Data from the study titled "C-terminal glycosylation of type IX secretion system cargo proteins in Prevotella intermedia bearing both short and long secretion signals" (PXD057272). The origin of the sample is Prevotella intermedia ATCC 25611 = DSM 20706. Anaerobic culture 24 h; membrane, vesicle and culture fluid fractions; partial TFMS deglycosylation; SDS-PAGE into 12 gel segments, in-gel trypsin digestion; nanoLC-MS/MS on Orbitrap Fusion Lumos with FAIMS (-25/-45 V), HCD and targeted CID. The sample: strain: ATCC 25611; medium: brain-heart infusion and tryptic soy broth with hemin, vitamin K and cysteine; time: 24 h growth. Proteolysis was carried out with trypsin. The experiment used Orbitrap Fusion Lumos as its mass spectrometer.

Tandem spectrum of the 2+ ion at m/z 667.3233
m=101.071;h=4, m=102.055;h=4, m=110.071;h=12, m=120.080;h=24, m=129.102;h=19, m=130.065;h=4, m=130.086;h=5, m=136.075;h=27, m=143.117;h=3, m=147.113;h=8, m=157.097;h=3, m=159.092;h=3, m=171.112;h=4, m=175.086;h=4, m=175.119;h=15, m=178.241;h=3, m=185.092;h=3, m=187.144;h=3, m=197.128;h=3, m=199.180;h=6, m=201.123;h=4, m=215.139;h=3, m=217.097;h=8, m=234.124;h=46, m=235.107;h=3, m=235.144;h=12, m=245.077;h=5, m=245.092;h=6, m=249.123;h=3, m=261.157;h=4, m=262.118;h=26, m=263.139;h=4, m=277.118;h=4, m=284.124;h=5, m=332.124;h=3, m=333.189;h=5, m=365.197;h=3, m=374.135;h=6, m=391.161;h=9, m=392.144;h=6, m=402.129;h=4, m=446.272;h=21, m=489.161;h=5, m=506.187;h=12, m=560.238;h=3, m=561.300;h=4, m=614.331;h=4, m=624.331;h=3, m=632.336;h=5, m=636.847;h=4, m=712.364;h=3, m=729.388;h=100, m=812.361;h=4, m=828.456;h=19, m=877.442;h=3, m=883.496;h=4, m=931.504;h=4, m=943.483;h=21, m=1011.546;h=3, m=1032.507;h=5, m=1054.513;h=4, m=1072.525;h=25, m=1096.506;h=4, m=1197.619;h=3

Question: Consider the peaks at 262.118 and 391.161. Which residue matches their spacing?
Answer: For a gap of 129.043, the match is glutamate (E), with residue mass 129.043.

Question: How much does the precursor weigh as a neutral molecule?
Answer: By the relation M = (m/z − 1.00728) × 2, M is 1332.632 Da.

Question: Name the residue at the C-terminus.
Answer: That is arginine (R).

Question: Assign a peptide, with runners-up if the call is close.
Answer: NFEDVPADLSAR, 99%

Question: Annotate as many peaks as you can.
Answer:
  729.388 y7
  234.124 a2
  262.118 b2
  1072.525 y10
  120.080 F immonium
  446.272 y4
  943.483 y9
  828.456 y8
  175.119 y1
  506.187 b4
  391.161 b3
  374.135 b3-17
  245.092 b2-17
  392.144 int FED
  489.161 b4-17
  284.124 int PAD
  632.336 y6
  245.077 int ED
  333.189 y3
  1054.513 y10-18
  277.118 int FE
  102.055 E immonium
  201.123 int LS
  561.300 y5
  614.331 y6-18
  197.128 int VP
  712.364 y7-17
  365.197 y7^2
  249.123 int FE-28

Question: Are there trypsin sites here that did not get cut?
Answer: Zero.